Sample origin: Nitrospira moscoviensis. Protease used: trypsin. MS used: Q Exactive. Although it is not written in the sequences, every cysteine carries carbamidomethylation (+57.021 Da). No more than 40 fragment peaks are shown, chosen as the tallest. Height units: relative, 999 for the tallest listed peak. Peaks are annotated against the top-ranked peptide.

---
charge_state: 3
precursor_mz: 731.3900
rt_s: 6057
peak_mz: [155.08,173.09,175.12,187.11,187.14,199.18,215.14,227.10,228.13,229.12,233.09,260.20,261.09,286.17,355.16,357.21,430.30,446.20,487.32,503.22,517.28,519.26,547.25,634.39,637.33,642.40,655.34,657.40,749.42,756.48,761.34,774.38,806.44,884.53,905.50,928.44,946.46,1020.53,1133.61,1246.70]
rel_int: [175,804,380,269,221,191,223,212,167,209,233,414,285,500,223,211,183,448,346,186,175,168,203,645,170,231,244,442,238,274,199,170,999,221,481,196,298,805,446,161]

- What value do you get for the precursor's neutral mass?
  From (m/z − 1.00728) × 3 we get 2191.148 Da.

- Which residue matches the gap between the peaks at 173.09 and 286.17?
  A residue mass of 113.08, that of leucine or isoleucine (L/I), matches the observed gap of 113.08.

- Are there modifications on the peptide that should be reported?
  No modification to report.

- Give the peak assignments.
  260.20 (y2) | 187.14 (y3^2+) | 430.30 (y4) | 487.32 (y5) | 634.39 (y6) | 749.42 (y7) | 806.44 (y8) | 905.50 (y9) | 1020.53 (y10) | 1133.61 (y11) | 1246.70 (y12) | 173.09 (b2) | 286.17 (b3) | 357.21 (b4) | 655.34 (b8) | 946.46 (b10) | 155.08 (b2-H2O) | 637.33 (b8-H2O) | 928.44 (b10-H2O) | 228.13 (int. GGI) | 229.12 (int. ID) | 446.20 (int. PGYQ)

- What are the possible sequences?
  TALASGPGYQIIDVGDFGGILK - 0.99

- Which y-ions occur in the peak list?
  y2, y3, y4, y5, y6, y7, y8, y9, y10, y11 and y12.